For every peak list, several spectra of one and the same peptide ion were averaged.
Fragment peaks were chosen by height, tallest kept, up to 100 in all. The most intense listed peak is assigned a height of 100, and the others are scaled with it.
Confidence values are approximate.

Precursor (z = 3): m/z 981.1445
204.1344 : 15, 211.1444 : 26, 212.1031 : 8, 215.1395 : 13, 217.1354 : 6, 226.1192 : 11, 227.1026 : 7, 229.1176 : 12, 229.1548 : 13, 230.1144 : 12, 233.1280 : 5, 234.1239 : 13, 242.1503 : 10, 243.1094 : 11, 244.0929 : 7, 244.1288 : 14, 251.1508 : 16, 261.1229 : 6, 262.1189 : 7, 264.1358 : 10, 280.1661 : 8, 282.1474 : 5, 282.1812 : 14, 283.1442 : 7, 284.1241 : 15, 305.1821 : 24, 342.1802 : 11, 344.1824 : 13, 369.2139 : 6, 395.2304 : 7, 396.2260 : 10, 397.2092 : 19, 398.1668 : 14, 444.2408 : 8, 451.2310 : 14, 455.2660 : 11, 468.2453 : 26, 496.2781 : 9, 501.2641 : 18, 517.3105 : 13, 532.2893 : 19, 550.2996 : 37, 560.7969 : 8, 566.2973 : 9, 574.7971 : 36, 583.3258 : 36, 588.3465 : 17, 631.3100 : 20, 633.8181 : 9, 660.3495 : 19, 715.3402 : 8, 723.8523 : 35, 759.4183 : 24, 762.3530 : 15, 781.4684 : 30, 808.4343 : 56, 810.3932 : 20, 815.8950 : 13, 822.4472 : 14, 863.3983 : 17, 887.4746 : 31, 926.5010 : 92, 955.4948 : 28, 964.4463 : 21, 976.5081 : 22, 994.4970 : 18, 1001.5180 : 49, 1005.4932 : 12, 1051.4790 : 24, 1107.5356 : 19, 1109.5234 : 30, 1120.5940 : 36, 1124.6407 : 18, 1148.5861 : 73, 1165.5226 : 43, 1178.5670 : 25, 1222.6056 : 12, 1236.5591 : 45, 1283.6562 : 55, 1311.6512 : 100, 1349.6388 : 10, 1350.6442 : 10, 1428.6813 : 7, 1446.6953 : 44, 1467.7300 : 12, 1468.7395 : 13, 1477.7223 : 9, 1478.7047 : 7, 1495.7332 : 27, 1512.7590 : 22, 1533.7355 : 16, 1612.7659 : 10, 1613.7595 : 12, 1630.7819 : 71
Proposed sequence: FRLDQVQNFYPSPLANSTTMYYTGK (prob. 99%)
Mods: none | Elemental formula: C134H197N33O40S | Monoisotopic mass: 2940.4116 Da | Cleavages seen: 20 of 24 | Protein: UPF0313 protein YgiQ (ygiQ, Q46861) | Species: Escherichia coli | Residues the ladder does not order: F1-D4, G24-K25
Identified fragments: y2 = 204.1344 | int. PL = 211.1444 | int. LD = 229.1176 | int. YP-28 = 233.1280 | int. NF-28 = 234.1239 | int. QN = 243.1094 | int. DQ = 244.0929 | int. YP = 261.1229 | int. NF = 262.1189 | int. PSP-18 = 264.1358 | int. PSP = 282.1474 | int. PLA = 282.1812 | y3 = 305.1821 | int. VQN = 342.1802 | int. SPLA = 369.2139 | int. PSPL = 395.2304 | int. PLAN = 396.2260 | b7^2 = 444.2408 | y4 = 468.2453 | b8^2 = 501.2641 | b4 = 532.2893 | b9^2 = 574.7971 | y5 = 631.3100 | b5 = 660.3495 | y13-17^2 = 715.3402 | y13^2 = 723.8523 | b6 = 759.4183 | y6 = 762.3530 | y15^2 = 815.8950 | y7 = 863.3983 | b7 = 887.4746 | y8 = 964.4463 | b8 = 1001.5180 | y9 = 1051.4790 | a9 = 1120.5940 | b9 = 1148.5861 | y10 = 1165.5226 | y11 = 1236.5591 | a10 = 1283.6562 | b10 = 1311.6512 | y12 = 1349.6388 | y12+i = 1350.6442 | y13-18 = 1428.6813 | y13 = 1446.6953 | a12 = 1467.7300 | a12+i = 1468.7395 | b12-18 = 1477.7223 | b12-17 = 1478.7047 | b12 = 1495.7332 | y14 = 1533.7355 | y15-18 = 1612.7659 | y15-17 = 1613.7595 | y15 = 1630.7819

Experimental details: The sample under study is from Escherichia coli. Fragmentation technique: HCD.